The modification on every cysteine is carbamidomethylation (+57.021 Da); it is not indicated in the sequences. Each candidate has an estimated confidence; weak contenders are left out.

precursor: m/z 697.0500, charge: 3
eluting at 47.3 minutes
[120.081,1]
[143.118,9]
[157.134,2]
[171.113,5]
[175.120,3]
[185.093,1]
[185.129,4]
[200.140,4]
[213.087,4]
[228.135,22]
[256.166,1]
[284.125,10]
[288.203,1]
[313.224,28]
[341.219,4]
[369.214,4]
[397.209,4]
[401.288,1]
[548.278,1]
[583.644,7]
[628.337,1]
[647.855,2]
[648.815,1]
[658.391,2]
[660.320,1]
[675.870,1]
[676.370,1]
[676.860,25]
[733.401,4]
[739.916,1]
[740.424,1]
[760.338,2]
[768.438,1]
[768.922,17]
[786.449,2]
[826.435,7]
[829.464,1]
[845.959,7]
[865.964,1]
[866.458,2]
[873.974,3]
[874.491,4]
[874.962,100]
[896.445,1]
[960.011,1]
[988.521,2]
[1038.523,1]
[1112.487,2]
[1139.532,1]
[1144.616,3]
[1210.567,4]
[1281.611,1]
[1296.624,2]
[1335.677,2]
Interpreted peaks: y1 +R at 175.12, y5 at 660.32, y11^2+ at 628.34, y12^2+ +P at 676.86, y13^2+ +L at 733.40, y14^2+ +A at 768.92, y15^2+ +D at 826.44, y16^2+ +P at 874.96, y18^2+ +GI at 960.01, y19^2+ +G at 988.52, b2 +LG at 171.11, b3 +G at 228.14, b4 +I at 341.22, y7-NH3 at 896.45, y9-NH3 at 1038.52, y12-NH3 at 1335.68, y16-H2O^2+ at 865.96, a2 at 143.12, a3 at 200.14, a4 at 313.22, int(AL-CO) at 157.13, int(PD-CO) at 185.09, int(AL) at 185.13, int(PD) at 213.09, int(PDA) at 284.13, int(PTVA) at 369.21, int(IPDA) at 397.21
Potential peptides:
1. LGGIPDALPTVAAPRPVCQ[Deamidated]R [99%]
Modifications: deamidation on Q19 | Molecular formula: C91H153N27O27S | Intensity explained: 82% | Bond coverage: 11 of 19

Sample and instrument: The sample was taken from Homo sapiens. The protease used was trypsin. Fragmentation: HCD.